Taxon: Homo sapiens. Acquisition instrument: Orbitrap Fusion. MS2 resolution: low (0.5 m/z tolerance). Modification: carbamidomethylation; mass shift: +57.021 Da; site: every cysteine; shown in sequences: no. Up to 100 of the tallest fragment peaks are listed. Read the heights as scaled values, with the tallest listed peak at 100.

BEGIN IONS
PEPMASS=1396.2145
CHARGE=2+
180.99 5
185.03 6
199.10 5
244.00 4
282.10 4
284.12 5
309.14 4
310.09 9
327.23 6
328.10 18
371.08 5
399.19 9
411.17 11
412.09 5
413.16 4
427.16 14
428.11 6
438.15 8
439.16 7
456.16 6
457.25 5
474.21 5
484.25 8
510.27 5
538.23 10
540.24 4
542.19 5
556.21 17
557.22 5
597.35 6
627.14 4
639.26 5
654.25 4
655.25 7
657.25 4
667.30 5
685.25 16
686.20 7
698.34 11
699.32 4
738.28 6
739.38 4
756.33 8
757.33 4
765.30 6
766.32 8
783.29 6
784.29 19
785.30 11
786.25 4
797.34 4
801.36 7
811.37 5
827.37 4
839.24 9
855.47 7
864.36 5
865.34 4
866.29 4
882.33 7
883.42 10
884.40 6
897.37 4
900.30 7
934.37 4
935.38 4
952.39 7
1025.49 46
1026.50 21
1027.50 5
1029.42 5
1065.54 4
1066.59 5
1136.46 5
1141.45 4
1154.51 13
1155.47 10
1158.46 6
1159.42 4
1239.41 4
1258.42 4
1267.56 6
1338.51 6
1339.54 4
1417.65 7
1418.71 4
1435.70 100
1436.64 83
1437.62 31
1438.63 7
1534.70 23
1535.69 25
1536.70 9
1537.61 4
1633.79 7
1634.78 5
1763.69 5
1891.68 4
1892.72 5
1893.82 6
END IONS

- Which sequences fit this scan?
  AATTEPTEVEEVVPALEPTETLLSEK(+8.01)
Confidence in the match: almost certain

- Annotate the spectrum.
  284.12 y2 | 371.08 y3 | 484.25 y4 | 597.35 y5 | 698.34 y6 | 827.37 y7 | 1025.49 y9 | 1154.51 y10 | 1267.56 y11 | 1435.70 y13 | 1534.70 y14 | 1633.79 y15 | 244.00 b3 | 474.21 b5 | 801.36 b8 | 900.30 b9 | 1029.42 b10 | 1158.46 b11 | 1136.46 y10-H2O | 1417.65 y13-H2O | 327.23 b4-H2O | 328.10 b4-NH3 | 456.16 b5-H2O | 654.25 b7-H2O | 783.29 b8-H2O | 784.29 b8-NH3 | 882.33 b9-H2O | 699.32 y6 iso1 | 785.30 b8-NH3 iso1 | 1026.50 y9 iso1 | 1155.47 y10 iso1 | 1159.42 b11 iso1 | 1436.64 y13 iso1 | 1535.69 y14 iso1 | 1634.78 y15 iso1

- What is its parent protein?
  Bcl-2-like protein 13 (BCL2L13, Q9BXK5), residues 387 to 412.

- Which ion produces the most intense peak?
  For m/z 1435.70, the assignment is y13: the last 13 residues (PALEPTETLLSEK), charge 1+.